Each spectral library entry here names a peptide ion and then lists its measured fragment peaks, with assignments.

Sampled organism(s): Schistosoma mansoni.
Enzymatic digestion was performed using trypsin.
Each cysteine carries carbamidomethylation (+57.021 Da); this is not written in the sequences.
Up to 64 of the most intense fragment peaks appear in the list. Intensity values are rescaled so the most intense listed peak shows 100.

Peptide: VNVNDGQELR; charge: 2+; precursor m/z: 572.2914
[84.044, 5][Imm-E-18] [84.081, 8] [86.097, 9][Imm-L/I] [87.056, 5][Imm-N] [88.040, 6][Imm-D] [88.992, 2] [97.456, 2] [97.459, 5] [99.769, 2] [101.071, 6][Imm-Q]
[102.055, 2][Imm-E] [110.071, 3] [112.087, 2][Imm-R-17] [112.630, 2] [120.081, 3] [127.087, 4] [129.102, 14] [136.076, 6] [141.102, 3] [158.092, 3][y1-17]
[169.097, 22] [175.119, 23][y1] [186.124, 25][a2] [197.092, 17][b2-17] [198.203, 11] [200.231, 2] [201.123, 2] [214.119, 77][b2] [221.128, 5] [238.290, 2]
[268.166, 3] [288.203, 20][y2] [312.178, 7] [313.188, 3][b3] [349.239, 2] [365.181, 2] [376.110, 1] [376.139, 1] [417.245, 6][y3] [529.928, 2]
[545.307, 7][y4] [566.268, 7] [585.301, 3][y5-17] [602.326, 85][y5] [653.365, 2] [717.351, 45][y6] [742.753, 2] [766.387, 4] [796.363, 2] [800.923, 2]
[814.371, 16][y7-17] [831.393, 100][y7] [842.369, 5] [860.425, 2] [895.423, 2] [899.482, 3] [913.432, 2][y8-17] [930.368, 3] [930.465, 76][y8] [940.446, 3]
[957.754, 2] [1044.510, 12][y9] [1055.470, 14] [1083.211, 3]
Probability correct: 99%

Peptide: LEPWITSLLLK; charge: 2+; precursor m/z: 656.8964
[102.055, 6][Imm-E] [110.071, 4] [120.081, 12] [125.071, 27] [129.102, 39][y1-18] [130.065, 4] [130.086, 8][y1-17] [136.075, 16] [147.112, 15][y1] [157.133, 58]
[159.091, 22][Imm-W] [171.112, 5] [173.128, 5] [175.118, 52] [185.128, 49] [197.128, 5] [199.180, 8] [201.123, 8] [215.138, 35][a2] [227.175, 6]
[239.175, 6] [242.149, 58] [242.184, 4][y2-18] [243.132, 10][b2] [254.149, 9] [256.143, 40] [260.196, 12][y2] [270.181, 15] [272.176, 4] [284.137, 52]
[296.195, 5] [300.170, 5] [302.170, 8] [310.212, 5] [313.188, 8] [313.222, 24] [314.202, 5] [341.218, 16] [367.232, 7] [373.280, 8][y3]
[385.244, 6] [397.222, 13] [409.281, 6] [415.254, 14] [442.171, 7] [459.197, 12] [476.224, 14] [486.364, 5][y4] [498.269, 5] [510.325, 7]
[528.338, 8] [573.401, 6][y5] [589.308, 15] [674.443, 32][y6] [680.375, 11] [698.388, 7] [702.392, 10] [787.527, 44][y7] [789.421, 46] [860.459, 73]
[973.546, 100] [1070.660, 23][y9] [1072.640, 5] [1129.633, 46]
Probability correct: 99%